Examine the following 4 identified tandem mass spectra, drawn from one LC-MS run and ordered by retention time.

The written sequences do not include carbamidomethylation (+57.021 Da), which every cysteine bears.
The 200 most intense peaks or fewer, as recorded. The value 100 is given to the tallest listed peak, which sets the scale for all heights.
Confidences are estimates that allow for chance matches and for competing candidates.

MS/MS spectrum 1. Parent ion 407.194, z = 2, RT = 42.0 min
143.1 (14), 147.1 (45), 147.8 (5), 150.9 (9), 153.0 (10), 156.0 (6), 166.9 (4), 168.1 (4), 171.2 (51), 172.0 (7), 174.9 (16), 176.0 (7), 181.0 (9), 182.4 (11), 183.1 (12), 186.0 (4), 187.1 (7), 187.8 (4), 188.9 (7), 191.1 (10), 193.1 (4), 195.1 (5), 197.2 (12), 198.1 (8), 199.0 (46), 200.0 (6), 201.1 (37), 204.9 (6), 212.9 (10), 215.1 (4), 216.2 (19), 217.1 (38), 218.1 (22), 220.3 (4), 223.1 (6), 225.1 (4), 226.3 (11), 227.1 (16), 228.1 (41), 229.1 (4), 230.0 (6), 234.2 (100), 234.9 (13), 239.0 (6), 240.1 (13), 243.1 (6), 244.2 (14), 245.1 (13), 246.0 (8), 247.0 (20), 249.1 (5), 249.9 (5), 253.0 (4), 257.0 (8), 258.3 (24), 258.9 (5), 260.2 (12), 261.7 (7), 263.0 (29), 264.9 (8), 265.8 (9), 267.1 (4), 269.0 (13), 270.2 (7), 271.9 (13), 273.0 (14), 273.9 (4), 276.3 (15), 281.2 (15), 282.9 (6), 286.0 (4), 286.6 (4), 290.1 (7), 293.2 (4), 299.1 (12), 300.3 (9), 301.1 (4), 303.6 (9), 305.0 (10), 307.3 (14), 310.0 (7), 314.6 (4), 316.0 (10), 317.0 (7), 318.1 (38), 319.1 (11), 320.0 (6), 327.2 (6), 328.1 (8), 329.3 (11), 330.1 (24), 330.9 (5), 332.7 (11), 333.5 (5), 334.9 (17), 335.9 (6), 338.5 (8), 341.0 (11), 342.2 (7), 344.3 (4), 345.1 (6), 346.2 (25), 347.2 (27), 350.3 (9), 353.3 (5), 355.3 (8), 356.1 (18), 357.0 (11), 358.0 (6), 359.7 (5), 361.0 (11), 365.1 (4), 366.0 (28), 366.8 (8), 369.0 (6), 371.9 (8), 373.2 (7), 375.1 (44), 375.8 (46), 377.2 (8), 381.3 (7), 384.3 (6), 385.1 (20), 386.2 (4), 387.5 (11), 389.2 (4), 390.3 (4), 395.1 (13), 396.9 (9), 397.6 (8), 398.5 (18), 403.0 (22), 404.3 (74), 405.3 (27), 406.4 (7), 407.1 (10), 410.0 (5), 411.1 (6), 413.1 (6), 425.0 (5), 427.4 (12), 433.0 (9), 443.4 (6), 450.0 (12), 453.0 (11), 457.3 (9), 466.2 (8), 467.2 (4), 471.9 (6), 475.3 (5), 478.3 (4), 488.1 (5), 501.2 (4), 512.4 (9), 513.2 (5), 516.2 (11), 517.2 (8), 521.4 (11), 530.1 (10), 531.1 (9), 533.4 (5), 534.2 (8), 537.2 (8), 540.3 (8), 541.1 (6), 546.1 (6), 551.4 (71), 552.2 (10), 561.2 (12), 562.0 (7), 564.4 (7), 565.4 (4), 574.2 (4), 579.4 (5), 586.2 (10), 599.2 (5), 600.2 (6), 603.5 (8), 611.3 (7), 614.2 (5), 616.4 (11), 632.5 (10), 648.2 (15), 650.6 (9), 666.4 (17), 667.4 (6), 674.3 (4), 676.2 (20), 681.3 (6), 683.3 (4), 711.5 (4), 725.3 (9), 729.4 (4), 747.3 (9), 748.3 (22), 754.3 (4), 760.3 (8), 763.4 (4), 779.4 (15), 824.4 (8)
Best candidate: M[Oxidation]DFGLSK
Conf.: 0.99
Formula: C35H56N8O12S; Theoretical neutral mass: 812.3738 Da; Matched intensity: 20%; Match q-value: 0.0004; Source protein: Acyl-CoA dehydrogenase, C-terminal domain protein (HMPREF0389_00744, D6GPX1)
Assigned peaks: 147.1: y1; 216.2: y2-H2O; 217.1: y2-NH3; 234.2: y2; 263.0: b2; 347.2: y3; 404.3: y4; 405.3: y4 M+1; 551.4: y5; 552.2: y5 M+1; 666.4: y6

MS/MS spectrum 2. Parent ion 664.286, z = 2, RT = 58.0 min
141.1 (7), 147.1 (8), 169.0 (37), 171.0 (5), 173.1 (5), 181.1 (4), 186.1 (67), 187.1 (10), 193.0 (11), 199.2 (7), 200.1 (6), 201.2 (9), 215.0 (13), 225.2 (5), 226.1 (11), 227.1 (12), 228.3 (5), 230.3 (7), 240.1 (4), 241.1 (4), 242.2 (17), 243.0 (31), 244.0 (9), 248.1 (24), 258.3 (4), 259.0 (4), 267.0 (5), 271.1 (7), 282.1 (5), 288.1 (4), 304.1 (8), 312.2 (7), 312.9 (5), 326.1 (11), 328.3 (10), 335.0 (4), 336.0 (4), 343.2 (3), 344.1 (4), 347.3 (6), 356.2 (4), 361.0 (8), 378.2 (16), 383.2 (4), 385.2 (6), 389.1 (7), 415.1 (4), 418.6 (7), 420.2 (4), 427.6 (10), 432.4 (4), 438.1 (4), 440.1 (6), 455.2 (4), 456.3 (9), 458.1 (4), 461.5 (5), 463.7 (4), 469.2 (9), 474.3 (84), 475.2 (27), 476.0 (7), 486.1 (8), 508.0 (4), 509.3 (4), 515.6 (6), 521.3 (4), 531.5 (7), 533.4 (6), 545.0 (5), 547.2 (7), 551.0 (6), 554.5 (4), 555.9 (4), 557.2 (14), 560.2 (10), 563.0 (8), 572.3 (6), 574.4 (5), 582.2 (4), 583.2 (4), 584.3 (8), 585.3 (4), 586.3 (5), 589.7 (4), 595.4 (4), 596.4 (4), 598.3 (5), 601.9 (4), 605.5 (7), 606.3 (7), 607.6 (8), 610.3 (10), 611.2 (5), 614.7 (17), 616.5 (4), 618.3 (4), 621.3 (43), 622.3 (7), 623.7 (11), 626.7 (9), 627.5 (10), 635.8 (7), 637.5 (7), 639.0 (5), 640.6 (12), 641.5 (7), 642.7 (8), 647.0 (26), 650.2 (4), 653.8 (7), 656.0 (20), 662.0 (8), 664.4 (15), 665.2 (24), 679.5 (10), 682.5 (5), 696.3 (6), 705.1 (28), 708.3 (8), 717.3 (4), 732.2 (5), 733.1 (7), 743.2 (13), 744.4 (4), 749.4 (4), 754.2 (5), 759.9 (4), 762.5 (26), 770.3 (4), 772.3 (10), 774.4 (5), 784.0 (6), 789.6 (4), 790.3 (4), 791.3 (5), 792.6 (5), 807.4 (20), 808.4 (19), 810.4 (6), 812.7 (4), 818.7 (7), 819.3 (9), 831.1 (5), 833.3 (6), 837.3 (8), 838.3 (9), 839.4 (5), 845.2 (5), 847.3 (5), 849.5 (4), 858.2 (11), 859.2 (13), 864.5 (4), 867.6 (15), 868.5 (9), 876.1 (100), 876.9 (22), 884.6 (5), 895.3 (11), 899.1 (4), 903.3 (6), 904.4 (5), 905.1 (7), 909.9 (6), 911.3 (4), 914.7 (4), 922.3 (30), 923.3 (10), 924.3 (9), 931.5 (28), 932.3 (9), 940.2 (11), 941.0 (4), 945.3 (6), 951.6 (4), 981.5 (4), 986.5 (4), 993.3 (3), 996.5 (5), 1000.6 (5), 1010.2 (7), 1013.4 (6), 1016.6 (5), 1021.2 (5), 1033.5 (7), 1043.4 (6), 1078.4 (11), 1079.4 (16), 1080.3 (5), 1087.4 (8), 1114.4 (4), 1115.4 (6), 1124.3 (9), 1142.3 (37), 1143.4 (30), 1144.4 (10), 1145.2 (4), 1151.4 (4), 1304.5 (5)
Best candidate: GQGYDWM[Oxidation]PETK
Conf.: 0.99
Formula: C58H82N14O20S; Theoretical neutral mass: 1326.5551 Da; Matched intensity: 27%; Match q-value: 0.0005; Source protein: Copper amine oxidase domain protein (HMPREF0389_01546, D6GTV7)
Assigned peaks: 147.1: y1; 169.0: b2-NH3; 186.1: b2; 215.0: a3; 226.1: b3-NH3; 243.0: b3; 248.1: y2; 378.2: a4; 389.1: b4-NH3; 474.3: y4; 475.2: y4 M+1; 521.3: b5; 621.3: y5; 622.3: y5 M+1; 807.4: y6; 837.3: b7-NH3; 922.3: y7; 923.3: y7 M+1; 1142.3: y9; 1143.4: y9 M+1

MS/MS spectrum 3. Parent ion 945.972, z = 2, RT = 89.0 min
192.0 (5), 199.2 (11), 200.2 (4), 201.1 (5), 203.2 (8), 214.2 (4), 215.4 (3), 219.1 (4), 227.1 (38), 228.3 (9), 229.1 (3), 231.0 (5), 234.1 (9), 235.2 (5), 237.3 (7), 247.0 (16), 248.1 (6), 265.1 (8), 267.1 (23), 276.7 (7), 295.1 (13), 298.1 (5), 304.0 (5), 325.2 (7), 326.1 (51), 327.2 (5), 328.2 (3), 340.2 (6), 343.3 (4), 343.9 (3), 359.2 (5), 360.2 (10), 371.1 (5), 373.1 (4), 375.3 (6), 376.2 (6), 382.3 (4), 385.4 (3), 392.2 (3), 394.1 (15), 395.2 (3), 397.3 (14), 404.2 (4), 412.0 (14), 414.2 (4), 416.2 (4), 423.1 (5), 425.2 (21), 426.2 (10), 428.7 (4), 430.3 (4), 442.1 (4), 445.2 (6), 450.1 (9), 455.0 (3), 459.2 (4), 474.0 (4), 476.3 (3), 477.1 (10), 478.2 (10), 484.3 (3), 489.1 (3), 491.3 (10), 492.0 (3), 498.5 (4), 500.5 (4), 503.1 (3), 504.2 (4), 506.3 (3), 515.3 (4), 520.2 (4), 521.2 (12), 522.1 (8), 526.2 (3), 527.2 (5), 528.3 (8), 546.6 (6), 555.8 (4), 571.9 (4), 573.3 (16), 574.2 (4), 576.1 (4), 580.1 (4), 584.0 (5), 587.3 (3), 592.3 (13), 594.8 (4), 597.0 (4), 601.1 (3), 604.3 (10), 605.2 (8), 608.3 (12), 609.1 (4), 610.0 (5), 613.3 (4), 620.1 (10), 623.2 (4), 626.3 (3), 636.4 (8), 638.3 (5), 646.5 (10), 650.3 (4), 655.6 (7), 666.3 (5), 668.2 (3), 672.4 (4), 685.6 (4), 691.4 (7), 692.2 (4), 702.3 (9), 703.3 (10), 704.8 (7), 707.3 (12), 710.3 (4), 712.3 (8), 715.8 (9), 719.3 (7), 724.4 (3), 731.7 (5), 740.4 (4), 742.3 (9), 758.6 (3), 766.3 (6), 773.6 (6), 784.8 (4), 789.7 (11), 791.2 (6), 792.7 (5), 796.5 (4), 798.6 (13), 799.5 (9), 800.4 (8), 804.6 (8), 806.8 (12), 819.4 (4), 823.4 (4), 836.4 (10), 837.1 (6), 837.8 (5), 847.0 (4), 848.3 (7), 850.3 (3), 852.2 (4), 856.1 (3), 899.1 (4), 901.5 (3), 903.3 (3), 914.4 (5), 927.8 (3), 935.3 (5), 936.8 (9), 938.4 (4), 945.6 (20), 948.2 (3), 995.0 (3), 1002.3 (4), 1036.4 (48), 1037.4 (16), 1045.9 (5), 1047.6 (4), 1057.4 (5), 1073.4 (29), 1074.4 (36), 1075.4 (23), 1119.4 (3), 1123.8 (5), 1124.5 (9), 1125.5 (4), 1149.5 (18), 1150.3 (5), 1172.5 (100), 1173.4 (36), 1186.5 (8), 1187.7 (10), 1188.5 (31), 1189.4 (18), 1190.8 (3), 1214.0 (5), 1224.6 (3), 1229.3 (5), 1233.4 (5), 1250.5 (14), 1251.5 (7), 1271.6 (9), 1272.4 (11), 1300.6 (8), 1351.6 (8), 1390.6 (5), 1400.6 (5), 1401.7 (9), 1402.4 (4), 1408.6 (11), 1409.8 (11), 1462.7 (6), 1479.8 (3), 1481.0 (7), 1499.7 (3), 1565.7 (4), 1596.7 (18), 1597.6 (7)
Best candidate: M[Oxidation]FPEVVPQVSDALSPMK
Conf.: 0.99
Formula: C84H135N19O26S2; Theoretical neutral mass: 1889.9267 Da; Matched intensity: 18%; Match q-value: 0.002; Source protein: 4Fe-4S binding domain protein (HMPREF0389_01130, D6GSP3)
Assigned peaks: 267.1: a2; 295.1: b2; 392.2: b3; 503.1: b4-H2O; 521.2: b4; 592.3: a5; 620.1: b5; 646.5: y6; 691.4: a6; 719.3: b6; 848.3: y8; 936.8: precursor-H2O(2+); 1172.5: y11; 1173.4: y11 M+1; 1271.6: y12; 1596.7: y15; 1597.6: y15 M+1

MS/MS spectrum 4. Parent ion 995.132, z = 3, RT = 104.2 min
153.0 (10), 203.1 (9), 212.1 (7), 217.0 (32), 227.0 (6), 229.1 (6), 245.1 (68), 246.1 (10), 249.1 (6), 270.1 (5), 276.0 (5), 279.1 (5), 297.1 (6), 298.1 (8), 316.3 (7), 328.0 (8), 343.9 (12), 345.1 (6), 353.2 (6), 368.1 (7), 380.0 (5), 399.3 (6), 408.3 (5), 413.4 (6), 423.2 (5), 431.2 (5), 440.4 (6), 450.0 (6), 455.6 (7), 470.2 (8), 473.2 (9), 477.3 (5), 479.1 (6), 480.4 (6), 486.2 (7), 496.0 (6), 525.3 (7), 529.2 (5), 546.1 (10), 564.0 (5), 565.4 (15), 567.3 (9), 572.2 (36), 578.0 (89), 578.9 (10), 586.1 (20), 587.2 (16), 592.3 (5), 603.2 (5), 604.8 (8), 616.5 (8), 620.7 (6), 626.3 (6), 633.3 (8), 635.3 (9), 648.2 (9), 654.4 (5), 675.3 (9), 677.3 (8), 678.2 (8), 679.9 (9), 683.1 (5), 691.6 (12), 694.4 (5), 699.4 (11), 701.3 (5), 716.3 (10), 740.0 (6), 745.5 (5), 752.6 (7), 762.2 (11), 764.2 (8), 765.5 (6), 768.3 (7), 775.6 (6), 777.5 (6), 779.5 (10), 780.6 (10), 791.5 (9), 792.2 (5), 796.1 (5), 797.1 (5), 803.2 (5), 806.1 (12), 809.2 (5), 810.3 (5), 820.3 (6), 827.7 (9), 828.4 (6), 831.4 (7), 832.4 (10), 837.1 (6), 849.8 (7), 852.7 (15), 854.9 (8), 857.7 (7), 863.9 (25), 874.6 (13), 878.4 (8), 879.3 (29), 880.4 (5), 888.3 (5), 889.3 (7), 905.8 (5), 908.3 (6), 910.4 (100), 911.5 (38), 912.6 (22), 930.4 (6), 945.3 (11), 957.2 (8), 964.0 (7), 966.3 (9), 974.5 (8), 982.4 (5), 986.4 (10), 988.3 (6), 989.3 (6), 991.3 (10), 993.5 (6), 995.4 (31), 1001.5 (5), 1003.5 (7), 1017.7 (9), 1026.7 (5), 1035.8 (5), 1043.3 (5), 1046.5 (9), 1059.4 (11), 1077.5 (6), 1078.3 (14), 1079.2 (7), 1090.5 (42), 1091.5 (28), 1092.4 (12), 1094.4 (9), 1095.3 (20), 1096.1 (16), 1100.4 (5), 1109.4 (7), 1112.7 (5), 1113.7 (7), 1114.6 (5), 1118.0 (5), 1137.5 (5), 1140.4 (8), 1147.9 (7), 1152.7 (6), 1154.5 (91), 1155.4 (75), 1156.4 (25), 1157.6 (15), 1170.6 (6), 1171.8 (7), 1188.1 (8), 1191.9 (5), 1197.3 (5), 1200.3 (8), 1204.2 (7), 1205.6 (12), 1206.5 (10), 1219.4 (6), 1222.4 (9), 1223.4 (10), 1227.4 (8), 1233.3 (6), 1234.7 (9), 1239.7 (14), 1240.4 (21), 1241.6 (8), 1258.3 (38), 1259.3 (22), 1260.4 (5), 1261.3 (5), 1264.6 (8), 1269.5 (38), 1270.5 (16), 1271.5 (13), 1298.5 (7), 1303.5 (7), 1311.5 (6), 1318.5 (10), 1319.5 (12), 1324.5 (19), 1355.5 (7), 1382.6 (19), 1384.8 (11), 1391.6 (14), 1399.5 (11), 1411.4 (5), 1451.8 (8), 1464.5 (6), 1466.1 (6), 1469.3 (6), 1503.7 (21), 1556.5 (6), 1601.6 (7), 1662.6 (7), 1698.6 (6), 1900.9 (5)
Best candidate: TTLSDM[Oxidation]VDSEYPFVIDPM[Oxidation]PNLYFTR
Conf.: 0.99
Formula: C134H199N29O44S2; Theoretical neutral mass: 2982.3667 Da; Matched intensity: 33%; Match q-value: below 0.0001; Source protein: Arginine deiminase (arcA, D6GTZ4)
Assigned peaks: 203.1: b2; 276.0: y2; 578.0: y9(2+); 586.1: y4; 635.3: y10(2+); 678.2: b12(2+); 764.2: b7; 863.9: y14(2+); 879.3: b8; 880.4: b8 M+1; 910.4: y7; 911.5: y7 M+1; 945.3: y15(2+); 966.3: b9; 1095.3: b10; 1096.1: b10 M+1; 1137.5: y9-NH3; 1154.5: y9; 1155.4: y9 M+1; 1240.4: b11-H2O; 1241.6: b11-H2O M+1; 1258.3: b11; 1259.3: b11 M+1; 1269.5: y10; 1270.5: y10 M+1; 1355.5: b12; 1382.6: y11; 1391.6: y23(2+); 1601.6: b14

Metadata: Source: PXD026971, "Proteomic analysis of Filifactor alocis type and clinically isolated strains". Organism: Filifactor alocis. Sample conditions: material: cells; medium: fastidious anaerobe agar; time: 3 days; extract: tryptic digest (PreOmics iST). The proteins underwent trypsin digestion. MS/MS on Orbitrap Fusion, fragmentation by HCD. MS2 resolution: low (0.5 m/z tolerance).